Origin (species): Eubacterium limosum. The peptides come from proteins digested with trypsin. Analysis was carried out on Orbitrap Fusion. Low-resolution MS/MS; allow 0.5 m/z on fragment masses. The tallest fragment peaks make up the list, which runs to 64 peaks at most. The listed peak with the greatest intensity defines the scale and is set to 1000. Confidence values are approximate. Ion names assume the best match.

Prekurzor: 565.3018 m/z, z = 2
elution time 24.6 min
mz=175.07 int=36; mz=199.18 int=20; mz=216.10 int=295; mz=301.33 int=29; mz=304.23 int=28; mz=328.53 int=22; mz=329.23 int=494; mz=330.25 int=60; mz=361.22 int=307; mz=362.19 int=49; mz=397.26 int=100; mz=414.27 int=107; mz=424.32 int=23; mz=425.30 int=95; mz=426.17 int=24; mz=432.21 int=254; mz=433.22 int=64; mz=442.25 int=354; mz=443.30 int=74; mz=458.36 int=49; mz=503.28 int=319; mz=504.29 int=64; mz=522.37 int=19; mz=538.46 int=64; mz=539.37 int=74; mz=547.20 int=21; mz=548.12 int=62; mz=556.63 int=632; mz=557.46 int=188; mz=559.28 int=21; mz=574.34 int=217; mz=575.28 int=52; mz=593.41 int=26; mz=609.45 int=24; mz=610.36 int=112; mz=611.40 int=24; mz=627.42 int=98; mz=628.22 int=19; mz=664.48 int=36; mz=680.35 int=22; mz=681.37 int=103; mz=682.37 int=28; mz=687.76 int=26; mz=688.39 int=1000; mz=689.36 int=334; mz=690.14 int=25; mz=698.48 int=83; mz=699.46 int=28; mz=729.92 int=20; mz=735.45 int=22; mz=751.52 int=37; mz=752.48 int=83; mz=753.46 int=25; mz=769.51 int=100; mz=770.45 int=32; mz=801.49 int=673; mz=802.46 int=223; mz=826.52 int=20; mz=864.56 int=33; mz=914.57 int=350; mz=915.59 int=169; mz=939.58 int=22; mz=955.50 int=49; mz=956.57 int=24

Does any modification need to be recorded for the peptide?
No, nothing to report.

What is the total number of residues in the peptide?
Residues: 11.

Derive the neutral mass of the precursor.
Mass (neutral) 1128.589 Da, computed as (m/z − 1.00728) × 2.

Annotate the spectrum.
175.07 (y1), 304.23 (y2), 361.22 (y3), 432.21 (y4), 503.28 (y5), 574.34 (y6), 688.39 (y7), 801.49 (y8), 914.57 (y9), 216.10 (b2), 329.23 (b3), 442.25 (b4), 627.42 (b6), 698.48 (b7), 769.51 (b8), 826.52 (b9), 955.50 (b10), 199.18 (b2-NH3), 424.32 (b4-H2O), 425.30 (b4-NH3), 539.37 (b5-NH3), 609.45 (b6-H2O), 610.36 (b6-NH3), 680.35 (b7-H2O), 681.37 (b7-NH3), 751.52 (b8-H2O), 752.48 (b8-NH3), 301.33 (a3), 414.27 (a4 or y4-H2O), 556.63 (precursor-H2O 2+), 362.19 (y3 M+1), 426.17 (b4-NH3 M+1), 433.22 (y4 M+1), 443.30 (b4 M+1), 504.29 (y5 M+1), 575.28 (y6 M+1), 611.40 (b6-NH3 M+1), 628.22 (b6 M+1), 682.37 (b7-NH3 M+1), 689.36 (y7 M+1), 699.46 (b7 M+1), 753.46 (b8-NH3 M+1), 770.45 (b8 M+1), 802.46 (y8 M+1), 915.59 (y9 M+1), 956.57 (b10 M+1)

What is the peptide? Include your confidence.
TNLINAAAGER
Conf.: almost certain
Other candidates: none

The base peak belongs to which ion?
m/z 688.39 is identified as y7, representing the last 7 residues (NAAAGER), charge 1+.

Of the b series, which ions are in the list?
b2, b3, b4, b6, b7, b8, b9 and b10.

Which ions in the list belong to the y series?
y1, y2, y3, y4, y5, y6, y7, y8 and y9.